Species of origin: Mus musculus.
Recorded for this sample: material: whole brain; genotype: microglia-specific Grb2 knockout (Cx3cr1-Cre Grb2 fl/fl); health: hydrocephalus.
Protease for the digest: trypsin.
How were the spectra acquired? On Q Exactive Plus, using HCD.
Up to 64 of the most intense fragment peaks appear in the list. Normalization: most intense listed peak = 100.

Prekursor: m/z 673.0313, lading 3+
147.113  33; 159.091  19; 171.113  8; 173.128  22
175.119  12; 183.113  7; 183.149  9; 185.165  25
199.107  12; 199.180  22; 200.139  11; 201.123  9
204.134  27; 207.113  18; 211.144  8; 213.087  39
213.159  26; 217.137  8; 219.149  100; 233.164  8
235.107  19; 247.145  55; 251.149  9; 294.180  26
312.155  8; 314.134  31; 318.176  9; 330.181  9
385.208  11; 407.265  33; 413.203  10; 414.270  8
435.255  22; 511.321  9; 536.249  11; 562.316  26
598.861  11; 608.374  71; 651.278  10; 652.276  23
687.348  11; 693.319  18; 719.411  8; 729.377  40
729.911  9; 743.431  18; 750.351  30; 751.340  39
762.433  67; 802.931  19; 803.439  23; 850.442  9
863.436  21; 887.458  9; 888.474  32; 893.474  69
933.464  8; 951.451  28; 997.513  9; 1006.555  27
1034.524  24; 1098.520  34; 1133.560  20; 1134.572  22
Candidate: TPDVFSSSPLHLQPPPLGK
ID confidence: 99%
Alternatives: -
Molecular formula: C93H145N23O27 | Monoisotopic mass: 2016.0680 Da | Backbone bonds with an ion: 9 of 18 | Protein's organism: Mus musculus | Residues whose order the peaks leave open: T1-P2, F5-S8, P9-Q13, P16-L17
Marked peaks:
147.113  33 (y1+); 159.091  19 (unassigned); 171.113  8 (a2+); 173.128  22 (unassigned)
175.119  12 (unassigned); 183.113  7 (unassigned); 183.149  9 (unassigned); 185.165  25 (unassigned)
199.107  12 (b2+); 199.180  22 (unassigned); 200.139  11 (unassigned); 201.123  9 (unassigned)
204.134  27 (y2+); 207.113  18 (unassigned); 211.144  8 (unassigned); 213.087  39 (unassigned)
213.159  26 (unassigned); 217.137  8 (unassigned); 219.149  100 (unassigned); 233.164  8 (unassigned)
235.107  19 (unassigned); 247.145  55 (unassigned); 251.149  9 (unassigned); 294.180  26 (unassigned)
312.155  8 (unassigned); 314.134  31 (b3+); 318.176  9 (unassigned); 330.181  9 (unassigned)
385.208  11 (a4+); 407.265  33 (unassigned); 413.203  10 (b4+); 414.270  8 (y4+)
435.255  22 (unassigned); 511.321  9 (y5+); 536.249  11 (unassigned); 562.316  26 (unassigned)
598.861  11 (y11++); 608.374  71 (y6+); 651.278  10 (unassigned); 652.276  23 (unassigned)
687.348  11 (unassigned); 693.319  18 (unassigned); 719.411  8 (y7-NH3+); 729.377  40 (unassigned)
729.911  9 (unassigned); 743.431  18 (unassigned); 750.351  30 (unassigned); 751.340  39 (unassigned)
762.433  67 (unassigned); 802.931  19 (unassigned); 803.439  23 (unassigned); 850.442  9 (unassigned)
863.436  21 (unassigned); 887.458  9 (unassigned); 888.474  32 (unassigned); 893.474  69 (unassigned)
933.464  8 (unassigned); 951.451  28 (unassigned); 997.513  9 (unassigned); 1006.555  27 (unassigned)
1034.524  24 (unassigned); 1098.520  34 (unassigned); 1133.560  20 (unassigned); 1134.572  22 (unassigned)